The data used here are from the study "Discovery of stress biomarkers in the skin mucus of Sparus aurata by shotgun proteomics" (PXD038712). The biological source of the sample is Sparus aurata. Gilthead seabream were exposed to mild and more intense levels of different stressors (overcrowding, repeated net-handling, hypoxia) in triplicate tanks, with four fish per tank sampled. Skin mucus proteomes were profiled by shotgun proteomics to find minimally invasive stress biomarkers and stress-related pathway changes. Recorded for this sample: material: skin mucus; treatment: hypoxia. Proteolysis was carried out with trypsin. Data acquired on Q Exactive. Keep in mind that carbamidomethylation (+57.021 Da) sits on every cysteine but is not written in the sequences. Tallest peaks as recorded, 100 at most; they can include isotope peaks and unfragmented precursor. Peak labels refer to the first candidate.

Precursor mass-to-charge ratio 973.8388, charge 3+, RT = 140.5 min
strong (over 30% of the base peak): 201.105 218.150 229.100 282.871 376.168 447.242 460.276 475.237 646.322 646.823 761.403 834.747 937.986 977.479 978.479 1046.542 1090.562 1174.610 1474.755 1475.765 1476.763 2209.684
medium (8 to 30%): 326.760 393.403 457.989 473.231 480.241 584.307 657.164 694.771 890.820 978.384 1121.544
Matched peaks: [(218.15, "y2 +AK"), (460.28, "y4 +EL"), (761.40, "y7 +ATE"), (977.48, "y9 +SE"), (1090.56, "y10 +L"), (1474.76, "y14"), (229.10, "b2 +PM"), (376.17, "b3 +F"), (475.24, "b4 +V"), (1046.54, "b10"), (480.24, "y9-H2O++"), (201.11, "a2"), (447.24, "a4"), (978.48, "y9 M+1"), (1475.77, "y14 M+1"), (1476.76, "y14 M+2")]
Match: PMFVVSTNVAKGDVPSSLLSEATEELAK (confidence 0.90)
Modifications: none
Intensity explained: 59%
Bonds covered: 10 of 27
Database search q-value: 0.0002
Species: Sparus aurata
Precursor neutral mass: 2918.495 Da